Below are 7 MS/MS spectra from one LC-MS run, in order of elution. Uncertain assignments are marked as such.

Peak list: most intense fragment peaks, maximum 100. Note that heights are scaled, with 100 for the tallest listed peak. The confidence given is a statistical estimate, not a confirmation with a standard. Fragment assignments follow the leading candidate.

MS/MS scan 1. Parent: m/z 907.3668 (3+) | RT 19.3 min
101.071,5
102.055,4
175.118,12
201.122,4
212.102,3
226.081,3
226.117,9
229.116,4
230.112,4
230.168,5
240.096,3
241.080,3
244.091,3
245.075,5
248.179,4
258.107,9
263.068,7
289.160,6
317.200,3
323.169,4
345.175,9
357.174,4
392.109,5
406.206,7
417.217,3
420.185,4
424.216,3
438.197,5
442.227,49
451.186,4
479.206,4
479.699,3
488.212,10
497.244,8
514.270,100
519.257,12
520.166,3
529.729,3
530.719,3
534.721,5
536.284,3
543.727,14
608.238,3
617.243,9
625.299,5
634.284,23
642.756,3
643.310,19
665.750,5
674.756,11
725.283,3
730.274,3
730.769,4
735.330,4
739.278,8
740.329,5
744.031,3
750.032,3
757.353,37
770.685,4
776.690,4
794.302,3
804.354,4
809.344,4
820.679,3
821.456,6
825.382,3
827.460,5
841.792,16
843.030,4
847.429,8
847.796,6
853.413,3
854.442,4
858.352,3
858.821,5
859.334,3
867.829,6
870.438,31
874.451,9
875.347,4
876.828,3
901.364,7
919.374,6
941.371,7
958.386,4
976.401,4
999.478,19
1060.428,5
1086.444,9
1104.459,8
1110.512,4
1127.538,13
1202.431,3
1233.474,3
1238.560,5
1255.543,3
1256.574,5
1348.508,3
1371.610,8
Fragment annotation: 175.118 = y1; 289.160 = y2; 417.217 = y3; 514.270 = y4; 643.310 = y5; 757.353 = y6; 870.438 = y7; 999.478 = y8; 1127.538 = y9; 1256.574 = y10; 1371.610 = y11; 317.200 = b1; 519.257 = b3; 634.284 = b4; 735.330 = b5; 1202.431 = b9; 497.244 = y4-17; 625.299 = y5-18; 740.329 = y6-17; 853.413 = y7-17; 1110.512 = y9-17; 1238.560 = y10-18; 804.354 = b6-98; 919.374 = b7-98; 976.401 = b8-98; 1104.459 = b9-98; 901.364 = prec-18^3; 226.081 = int(NE-18); 226.117 = int(PQ); 230.112 = int(EQ-28); 240.096 = int(EQ-18); 244.091 = int(NE); 245.075 = int(DE); 258.107 = int(EQ); 263.068 = int(M[Oxidation]D); 357.174 = int(ELN); 392.109 = int(M[Oxidation]DE); 520.166 = int(QM[Oxidation]DE); 101.071 = Q immonium; 102.055 = E immonium; 230.168 = tag ion
Call: [TMT6plex]-SSDDTS[Phospho]DGQM[Oxidation]DEQELNEPQNR [very high]

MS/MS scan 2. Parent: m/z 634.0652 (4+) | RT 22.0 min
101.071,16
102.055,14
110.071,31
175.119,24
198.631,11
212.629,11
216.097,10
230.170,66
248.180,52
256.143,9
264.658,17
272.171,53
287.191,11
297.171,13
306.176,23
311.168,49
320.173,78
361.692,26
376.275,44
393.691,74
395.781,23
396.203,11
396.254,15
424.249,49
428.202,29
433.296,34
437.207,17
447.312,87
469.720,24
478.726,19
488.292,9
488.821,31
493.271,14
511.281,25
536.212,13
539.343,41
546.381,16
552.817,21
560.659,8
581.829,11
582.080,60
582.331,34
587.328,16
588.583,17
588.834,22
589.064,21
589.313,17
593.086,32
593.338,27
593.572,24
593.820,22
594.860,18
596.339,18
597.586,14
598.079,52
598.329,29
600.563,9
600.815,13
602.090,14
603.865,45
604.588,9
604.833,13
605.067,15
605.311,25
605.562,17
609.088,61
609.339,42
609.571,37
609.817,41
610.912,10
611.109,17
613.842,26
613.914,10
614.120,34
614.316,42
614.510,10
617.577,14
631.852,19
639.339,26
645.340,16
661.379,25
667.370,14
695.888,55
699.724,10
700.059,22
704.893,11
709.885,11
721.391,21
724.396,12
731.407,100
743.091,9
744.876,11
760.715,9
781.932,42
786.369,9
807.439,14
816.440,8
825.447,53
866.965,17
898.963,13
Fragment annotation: 376.275 = y1; 433.296 = y2; 395.781 = y3^2; 488.821 = y4^2; 539.343 = y5^2; 603.865 = y6^2; 661.379 = y7^2; 744.876 = y8^2; 287.191 = b1; 424.249 = b2; 212.629 = b2^2; 511.281 = b3; 256.143 = b3^2; 639.339 = b4; 320.173 = b4^2; 786.369 = b5; 393.691 = b5^2; 437.207 = b6^2; 594.860 = y6-18^2; 695.888 = y8-98^2; 731.407 = y9-98^2; 781.932 = y10-98^2; 825.447 = y11-98^2; 898.963 = y12-98^2; 493.271 = b3-18; 311.168 = b4-18^2; 428.202 = b6-18^2; 478.726 = b7-18^2; 396.254 = a2; 609.571 = prec-98^4; 216.097 = int(SQ); 101.071 = Q immonium; 102.055 = E immonium; 110.071 = H immonium; 230.170 = tag ion; 609.817 = prec-98^4 13C
Call: [TMT6plex]-GHSQM[Oxidation]STAS[Phospho]DETWK[TMT6plex]GK[TMT6plex] [low] / [TMT6plex]-GHSQM[Oxidation]ST[Phospho]ASDETWK[TMT6plex]GK[TMT6plex] [very low] / [TMT6plex]-GHSQM[Oxidation]S[Phospho]TASDETWK[TMT6plex]GK[TMT6plex] [very low]
The fragments leave the site open.

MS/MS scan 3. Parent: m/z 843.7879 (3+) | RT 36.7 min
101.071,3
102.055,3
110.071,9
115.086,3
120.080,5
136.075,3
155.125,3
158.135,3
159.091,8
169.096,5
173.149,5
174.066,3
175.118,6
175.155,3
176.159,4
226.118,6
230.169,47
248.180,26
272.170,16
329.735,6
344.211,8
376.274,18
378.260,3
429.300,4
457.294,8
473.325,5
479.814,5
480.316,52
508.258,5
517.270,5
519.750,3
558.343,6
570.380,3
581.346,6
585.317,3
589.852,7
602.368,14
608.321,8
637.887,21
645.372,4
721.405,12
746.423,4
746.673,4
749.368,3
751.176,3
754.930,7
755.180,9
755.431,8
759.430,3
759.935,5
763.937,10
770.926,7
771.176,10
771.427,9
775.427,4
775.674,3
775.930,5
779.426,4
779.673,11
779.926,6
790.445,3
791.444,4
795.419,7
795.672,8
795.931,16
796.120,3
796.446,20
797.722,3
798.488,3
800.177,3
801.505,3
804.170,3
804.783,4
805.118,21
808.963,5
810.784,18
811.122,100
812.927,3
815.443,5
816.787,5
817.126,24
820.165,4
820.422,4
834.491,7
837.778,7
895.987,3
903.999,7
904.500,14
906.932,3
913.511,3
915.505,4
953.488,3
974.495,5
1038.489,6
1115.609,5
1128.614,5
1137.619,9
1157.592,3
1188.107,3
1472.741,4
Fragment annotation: 376.274 = y1; 602.368 = y3; 480.316 = y4^2; 581.346 = y6^2; 637.887 = y7^2; 808.963 = y10^2; 344.211 = b1; 457.294 = b2; 558.343 = b3; 645.372 = b4; 746.423 = b5; 815.443 = b6-98; 1157.592 = b9-98; 1472.741 = b12-98; 915.505 = b13-98^2; 429.300 = a2; 811.122 = prec-98^3; 837.778 = prec-18^3; 102.055 = E immonium; 230.169 = tag ion
Call: [TMT6plex]-NLTSTS[Phospho]LNDLSDK[TMT6plex]PEK[TMT6plex] [high]

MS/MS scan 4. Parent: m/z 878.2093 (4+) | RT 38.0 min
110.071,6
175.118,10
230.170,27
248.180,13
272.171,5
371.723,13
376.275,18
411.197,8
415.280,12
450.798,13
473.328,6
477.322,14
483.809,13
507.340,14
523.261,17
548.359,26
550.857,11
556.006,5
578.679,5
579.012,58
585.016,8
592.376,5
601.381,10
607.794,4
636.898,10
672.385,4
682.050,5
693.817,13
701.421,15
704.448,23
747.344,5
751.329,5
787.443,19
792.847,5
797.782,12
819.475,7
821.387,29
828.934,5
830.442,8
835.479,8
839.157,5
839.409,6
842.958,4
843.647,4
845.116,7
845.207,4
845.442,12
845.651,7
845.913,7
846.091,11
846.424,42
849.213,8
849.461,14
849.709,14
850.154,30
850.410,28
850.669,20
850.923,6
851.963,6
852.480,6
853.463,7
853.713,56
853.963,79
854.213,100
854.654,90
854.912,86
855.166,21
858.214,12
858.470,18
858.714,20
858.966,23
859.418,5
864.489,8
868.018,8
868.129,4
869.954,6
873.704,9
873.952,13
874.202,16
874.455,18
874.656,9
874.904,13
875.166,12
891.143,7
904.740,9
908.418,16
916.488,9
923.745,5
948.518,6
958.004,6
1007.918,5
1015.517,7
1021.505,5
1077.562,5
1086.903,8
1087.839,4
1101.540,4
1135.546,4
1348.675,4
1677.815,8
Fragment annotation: 175.118 = y1; 523.261 = y4; 821.387 = y7; 411.197 = y7^2; 908.418 = y8; 1021.505 = y9; 1135.546 = y10; 1677.815 = y16; 839.409 = y16^2; 1101.540 = y18^2; 371.723 = b4^2; 556.006 = b11^3; 830.442 = b19^3; 868.129 = b20^3; 868.018 = b12-98^2; 853.713 = prec-98^4; 873.704 = prec-18^4; 873.952 = prec-17^4; 230.170 = tag ion; 853.963 = prec-98^4 13C; 854.213 = prec-98^4 13C2; 874.202 = prec-17^4 13C; 874.455 = prec-17^4 13C2
Call: [TMT6plex]-ENLRPTPALSK[TMT6plex]S[Phospho]PLGSSTNLSPSNSFNR [low] / [TMT6plex]-ENLRPT[Phospho]PALSK[TMT6plex]SPLGSSTNLSPSNSFNR [very low] / [TMT6plex]-ENLRPTPALS[Phospho]K[TMT6plex]SPLGSSTNLSPSNSFNR [very low]
The fragments leave the site open.

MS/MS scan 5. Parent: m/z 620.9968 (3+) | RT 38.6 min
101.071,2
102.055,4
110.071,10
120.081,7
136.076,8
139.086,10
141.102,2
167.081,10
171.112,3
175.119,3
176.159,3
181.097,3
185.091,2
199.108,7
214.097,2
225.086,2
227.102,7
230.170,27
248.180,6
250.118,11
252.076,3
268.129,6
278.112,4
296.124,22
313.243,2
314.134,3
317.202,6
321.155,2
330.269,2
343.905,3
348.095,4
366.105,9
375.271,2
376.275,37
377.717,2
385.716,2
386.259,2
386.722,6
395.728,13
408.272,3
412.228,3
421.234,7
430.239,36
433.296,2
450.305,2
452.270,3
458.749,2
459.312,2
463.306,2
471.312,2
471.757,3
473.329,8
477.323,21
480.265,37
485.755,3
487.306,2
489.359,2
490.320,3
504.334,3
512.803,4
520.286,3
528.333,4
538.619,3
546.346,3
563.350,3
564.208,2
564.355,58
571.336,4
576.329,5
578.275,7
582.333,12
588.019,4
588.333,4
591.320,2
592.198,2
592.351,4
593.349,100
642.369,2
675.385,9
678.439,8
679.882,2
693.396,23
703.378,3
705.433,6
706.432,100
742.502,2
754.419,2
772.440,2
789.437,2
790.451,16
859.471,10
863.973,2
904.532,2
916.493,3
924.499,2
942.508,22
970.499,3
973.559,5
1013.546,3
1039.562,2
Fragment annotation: 376.275 = y1; 477.323 = y2; 564.355 = y3; 693.396 = y4; 790.451 = y5; 395.728 = y5^2; 578.275 = y8^2; 317.202 = b1; 480.265 = b2; 593.349 = b3; 706.432 = b4; 904.532 = b6; 459.312 = y2-18; 546.346 = y3-18; 675.385 = y4-18; 772.440 = y5-18; 386.722 = y5-18^2; 859.471 = y6-98; 430.239 = y6-98^2; 642.369 = y10-98^2; 973.559 = b7-98; 452.270 = a2; 678.439 = a4; 588.333 = prec-98^3; 171.112 = int(PT-28); 181.097 = int(PT-18); 199.108 = int(PT); 227.102 = int(PE); 296.124 = int(PES-18); 314.134 = int(PES); 348.095 = int(PTS[Phospho]-18); 366.105 = int(PTS[Phospho]); 592.198 = int(PTS[Phospho]PE); 102.055 = E immonium; 136.076 = Y immonium; 230.170 = tag ion
Call: [TMT6plex]-SYIIPTS[Phospho]PESTK[TMT6plex] [very high]

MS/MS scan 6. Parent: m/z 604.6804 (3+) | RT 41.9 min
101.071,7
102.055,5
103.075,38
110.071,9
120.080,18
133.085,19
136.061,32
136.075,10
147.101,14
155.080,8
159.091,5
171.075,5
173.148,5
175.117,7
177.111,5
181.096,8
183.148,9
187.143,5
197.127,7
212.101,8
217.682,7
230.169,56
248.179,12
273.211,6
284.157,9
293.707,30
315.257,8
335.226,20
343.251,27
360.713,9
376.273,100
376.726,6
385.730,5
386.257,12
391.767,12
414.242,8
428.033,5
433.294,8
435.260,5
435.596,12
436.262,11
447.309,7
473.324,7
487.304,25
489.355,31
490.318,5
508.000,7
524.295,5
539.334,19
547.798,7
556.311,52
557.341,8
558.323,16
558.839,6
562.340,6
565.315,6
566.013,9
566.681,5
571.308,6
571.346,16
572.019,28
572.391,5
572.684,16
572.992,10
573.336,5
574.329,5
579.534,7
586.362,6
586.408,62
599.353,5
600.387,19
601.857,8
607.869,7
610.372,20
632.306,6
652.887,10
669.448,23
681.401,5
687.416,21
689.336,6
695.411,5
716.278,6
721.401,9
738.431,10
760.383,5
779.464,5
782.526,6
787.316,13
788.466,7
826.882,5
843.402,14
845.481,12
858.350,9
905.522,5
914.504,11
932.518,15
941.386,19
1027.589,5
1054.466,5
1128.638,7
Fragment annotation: 376.273 = y1; 489.355 = y2; 586.408 = y3; 293.707 = y3^2; 386.257 = b2; 487.304 = b3; 600.387 = b4; 687.416 = b5; 788.466 = b6; 845.481 = b7; 932.518 = b8; 669.448 = y4-98; 335.226 = y4-98^2; 782.526 = y5-98; 391.767 = y5-98^2; 914.504 = b8-18; 1027.589 = b9-18; 1128.638 = b10-98; 572.391 = a4; 572.019 = prec-98^3; 230.169 = tag ion
Call: [TMT6plex]-GVTISTGSLT[Phospho]PIK[TMT6plex] [very high]

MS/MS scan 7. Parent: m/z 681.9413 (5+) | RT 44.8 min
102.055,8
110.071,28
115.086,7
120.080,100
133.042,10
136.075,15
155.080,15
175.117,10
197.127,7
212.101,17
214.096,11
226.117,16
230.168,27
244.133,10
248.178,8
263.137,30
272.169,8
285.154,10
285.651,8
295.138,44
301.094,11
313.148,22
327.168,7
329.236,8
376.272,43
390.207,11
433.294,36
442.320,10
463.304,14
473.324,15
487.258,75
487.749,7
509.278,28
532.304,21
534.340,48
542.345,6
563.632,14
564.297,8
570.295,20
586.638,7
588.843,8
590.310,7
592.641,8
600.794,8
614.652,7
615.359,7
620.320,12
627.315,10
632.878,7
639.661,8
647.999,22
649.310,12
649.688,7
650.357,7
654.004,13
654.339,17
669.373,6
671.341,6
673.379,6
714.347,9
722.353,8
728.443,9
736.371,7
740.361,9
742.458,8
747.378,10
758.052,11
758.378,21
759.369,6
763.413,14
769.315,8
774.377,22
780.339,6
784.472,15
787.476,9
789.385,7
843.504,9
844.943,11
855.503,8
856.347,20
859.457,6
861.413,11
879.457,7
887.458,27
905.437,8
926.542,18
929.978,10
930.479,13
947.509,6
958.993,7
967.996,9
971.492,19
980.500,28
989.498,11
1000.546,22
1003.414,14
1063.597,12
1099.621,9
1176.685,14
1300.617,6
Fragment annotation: 175.117 = y1; 390.207 = y4; 487.258 = y5; 244.133 = y5^2; 769.315 = y7; 856.347 = y8; 1003.414 = y9; 329.236 = b1; 442.320 = b2; 784.472 = b5; 855.503 = b6; 926.542 = b7; 1063.597 = b8; 532.304 = b8^2; 1176.685 = b9; 588.843 = b9^2; 763.413 = b12^2; 509.278 = b12^3; 844.943 = b13^2; 563.632 = b13^3; 592.641 = b14^3; 989.498 = b16^2; 570.295 = y6-98; 285.651 = y6-98^2; 671.341 = y7-98; 758.378 = y8-98; 905.437 = y9-98; 879.457 = b14-18^2; 929.978 = b15-18^2; 980.500 = b16-18^2; 155.080 = int(PG); 212.101 = int(PGG); 313.148 = int(TPGG); 110.071 = H immonium; 120.080 = F immonium; 136.075 = Y immonium; 230.168 = tag ion; 930.479 = b15-18^2 13C
Call: [TMT6plex]-VILNDAAHLPHDYSTTPGGTLFSTT[Phospho]PGGTR [very high]

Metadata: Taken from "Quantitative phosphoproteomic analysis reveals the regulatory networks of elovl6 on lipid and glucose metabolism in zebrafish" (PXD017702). organism=Danio rerio. The study asks how loss of the fatty acid elongase elovl6 rewires lipid and glucose metabolism in zebrafish liver. Livers of wild-type and elovl6 knockout fish (three fish pooled per sample, three samples per genotype) were analysed by transcriptomics, TMT proteomics and TMT phosphoproteomics. These runs are high-pH fractions of one TMT-labelled, phosphopeptide-enriched pool holding both genotypes. Recorded for this sample: material: liver; extract: IMAC phosphopeptide enrichment; tmt mix: wild type and elovl6 knockout livers. The peptides result from digestion with trypsin. Recorded with HCD fragmentation (instrument: Q Exactive Plus).